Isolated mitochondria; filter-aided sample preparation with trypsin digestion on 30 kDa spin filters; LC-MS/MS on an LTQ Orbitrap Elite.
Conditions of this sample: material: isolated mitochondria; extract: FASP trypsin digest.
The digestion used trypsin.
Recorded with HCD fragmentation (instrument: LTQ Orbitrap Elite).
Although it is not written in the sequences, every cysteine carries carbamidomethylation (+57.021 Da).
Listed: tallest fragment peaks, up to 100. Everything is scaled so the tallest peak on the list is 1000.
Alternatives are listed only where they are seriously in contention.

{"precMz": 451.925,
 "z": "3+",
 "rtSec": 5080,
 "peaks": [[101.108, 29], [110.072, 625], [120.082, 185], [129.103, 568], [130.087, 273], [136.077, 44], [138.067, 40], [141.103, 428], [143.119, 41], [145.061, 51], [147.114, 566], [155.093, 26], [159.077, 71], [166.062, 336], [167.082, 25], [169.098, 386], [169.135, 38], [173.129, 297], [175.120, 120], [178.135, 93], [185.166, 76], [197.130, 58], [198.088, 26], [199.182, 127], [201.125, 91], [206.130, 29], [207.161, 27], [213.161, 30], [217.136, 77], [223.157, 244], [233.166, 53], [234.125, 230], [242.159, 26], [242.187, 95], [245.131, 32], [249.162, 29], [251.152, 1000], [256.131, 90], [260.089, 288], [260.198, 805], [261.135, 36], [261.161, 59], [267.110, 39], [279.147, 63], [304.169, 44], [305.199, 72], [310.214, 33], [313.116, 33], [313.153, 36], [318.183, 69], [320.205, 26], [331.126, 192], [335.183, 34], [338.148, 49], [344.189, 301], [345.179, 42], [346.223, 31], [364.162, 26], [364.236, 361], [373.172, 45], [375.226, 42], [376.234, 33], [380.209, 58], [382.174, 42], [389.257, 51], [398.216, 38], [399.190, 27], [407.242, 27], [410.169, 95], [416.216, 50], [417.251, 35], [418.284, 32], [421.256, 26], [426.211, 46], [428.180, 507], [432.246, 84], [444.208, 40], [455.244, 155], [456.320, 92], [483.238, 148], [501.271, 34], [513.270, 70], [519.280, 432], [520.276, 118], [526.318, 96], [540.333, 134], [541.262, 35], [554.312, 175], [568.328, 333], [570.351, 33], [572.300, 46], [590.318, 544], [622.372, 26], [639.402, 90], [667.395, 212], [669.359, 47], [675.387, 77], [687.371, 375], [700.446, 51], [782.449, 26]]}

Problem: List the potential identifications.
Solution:
1. IHLFGVPASGDLK - firm, 99%

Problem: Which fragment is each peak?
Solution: 147.114 is y1 +K, 260.198 is y2 +L, 375.226 is y3 +D, 432.246 is y4 +G, 519.280 is y5 +S, 590.318 is y6 +A, 687.371 is y7 +P, 344.189 is y7++, 251.152 is b2 +IH, 364.236 is b3 +L, 568.328 is b5 +FG, 667.395 is b6 +V, 129.103 is y1-H2O, 130.087 is y1-NH3, 242.187 is y2-H2O, 501.271 is y5-H2O, 669.359 is y7-H2O, 335.183 is y7-H2O++, 346.223 is b3-H2O, 223.157 is a2, 540.333 is a5, 639.402 is a6, 141.103 is int. PA-CO, 145.061 is int. SG, 159.077 is int. AS, 169.098 is int. PA, 169.135 is int. VP-CO, 197.130 is int. VP, 233.166 is int. LF-CO, 256.131 is int. PAS, 260.089 is int. SGD, 261.161 is int. LF, 304.169 is int. FGV, 313.153 is int. PASG, 318.183 is int. LFG, 331.126 is int. ASGD, 373.172 is int. SGDL, 417.251 is int. LFGV, 428.180 is int. PASGD, 455.244 is int. HLFG, 541.262 is int. PASGDL, 101.108 is imm. K, 110.072 is imm. H, 120.082 is imm. F

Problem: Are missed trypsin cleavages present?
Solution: There are none.

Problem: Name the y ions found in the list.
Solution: y1, y2, y3, y4, y5, y6 and y7.

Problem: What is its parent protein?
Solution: Pho88p (PHO88, A0A1D8PTX9), residues 139 to 151.

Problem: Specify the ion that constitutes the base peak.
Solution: m/z 251.152, ion b2, the first 2 residues (IH), charge 1+.